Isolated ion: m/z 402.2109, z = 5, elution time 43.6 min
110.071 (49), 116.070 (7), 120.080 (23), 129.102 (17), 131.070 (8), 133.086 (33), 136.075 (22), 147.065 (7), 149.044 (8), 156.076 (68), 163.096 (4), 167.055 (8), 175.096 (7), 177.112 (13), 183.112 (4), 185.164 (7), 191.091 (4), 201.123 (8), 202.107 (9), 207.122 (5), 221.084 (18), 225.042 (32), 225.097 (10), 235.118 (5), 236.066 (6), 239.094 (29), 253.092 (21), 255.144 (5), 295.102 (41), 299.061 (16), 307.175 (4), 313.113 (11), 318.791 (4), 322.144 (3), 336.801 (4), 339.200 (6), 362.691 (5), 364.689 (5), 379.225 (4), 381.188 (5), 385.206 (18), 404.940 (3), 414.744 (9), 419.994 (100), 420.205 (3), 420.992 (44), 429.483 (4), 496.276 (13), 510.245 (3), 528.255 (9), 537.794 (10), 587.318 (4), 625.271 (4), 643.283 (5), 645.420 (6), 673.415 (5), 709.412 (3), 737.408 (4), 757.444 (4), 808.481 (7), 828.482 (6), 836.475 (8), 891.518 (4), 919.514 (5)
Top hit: LDHKFDLM(+15.99)YAKRAFVH
Certainty: very likely
Mods: oxidation on M8 | Calculated mass: 2006.0196 Da | Bond coverage: 5 of 15 | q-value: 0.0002 | Precursor neutral mass: 2006.018 Da
Explained peaks: 156.08 is y1+ | 110.07 is imm(H) | 120.08 is imm(F) | 136.08 is imm(Y) | 496.28 is y8++ | 414.74 is y7++ | 528.26 is internal-DHKF | 201.12 is a2+ | 828.48 is y7+ | 255.14 is y2+ | 381.19 is internal-DHK | 757.44 is y6+ | 379.23 is y6++

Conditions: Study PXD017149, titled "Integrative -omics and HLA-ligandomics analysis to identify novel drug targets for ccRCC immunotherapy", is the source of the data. The sample was obtained from Homo sapiens. The sample: material: tumor tissue; clinical group: clear cell renal cell carcinoma; extract: HLA class II peptides (Tü39 and L243 immunoprecipitation). No protease digestion was performed before the peptides were measured. Fragmentation by HCD; spectra measured on LTQ Orbitrap.